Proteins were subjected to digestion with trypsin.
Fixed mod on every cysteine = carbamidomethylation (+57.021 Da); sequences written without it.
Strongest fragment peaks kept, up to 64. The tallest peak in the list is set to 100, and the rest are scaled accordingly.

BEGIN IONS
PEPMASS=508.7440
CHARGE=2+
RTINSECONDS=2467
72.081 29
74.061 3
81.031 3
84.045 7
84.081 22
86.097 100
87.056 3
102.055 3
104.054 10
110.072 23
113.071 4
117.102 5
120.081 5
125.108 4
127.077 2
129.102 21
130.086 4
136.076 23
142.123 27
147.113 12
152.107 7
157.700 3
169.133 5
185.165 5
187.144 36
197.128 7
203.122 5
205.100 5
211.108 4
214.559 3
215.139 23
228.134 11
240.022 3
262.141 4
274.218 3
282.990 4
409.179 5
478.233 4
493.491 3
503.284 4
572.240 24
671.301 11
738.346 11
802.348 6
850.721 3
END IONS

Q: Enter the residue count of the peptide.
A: 8 residues in total.

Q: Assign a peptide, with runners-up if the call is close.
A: LTMVYM[Oxidation]DK
Match probability: 99%

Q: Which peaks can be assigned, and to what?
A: 72.081 is V immonium; 74.061 is T immonium; 84.081 is K-NH3 immonium; 86.097 is L/I immonium; 104.054 is M immonium; 129.102 is y1-H2O; 130.086 is y1-NH3; 136.076 is Y immonium; 147.113 is y1; 187.144 is a2; 197.128 is b2-H2O; 215.139 is b2; 262.141 is y2; 409.179 is y3; 572.240 is y4; 671.301 is y5; 738.346 is y6-CH4SO; 802.348 is y6

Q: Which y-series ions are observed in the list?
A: y1, y2, y3, y4, y5 and y6.

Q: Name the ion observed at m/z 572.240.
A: m/z 572.240, ion y4, the last 4 residues (YMDK), charge 1+.

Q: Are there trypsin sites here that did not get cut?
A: No, none.

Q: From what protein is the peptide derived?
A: Type IV secretion system protein CagE (cagE, Q48252, Helicobacter pylori), residues 632 to 639.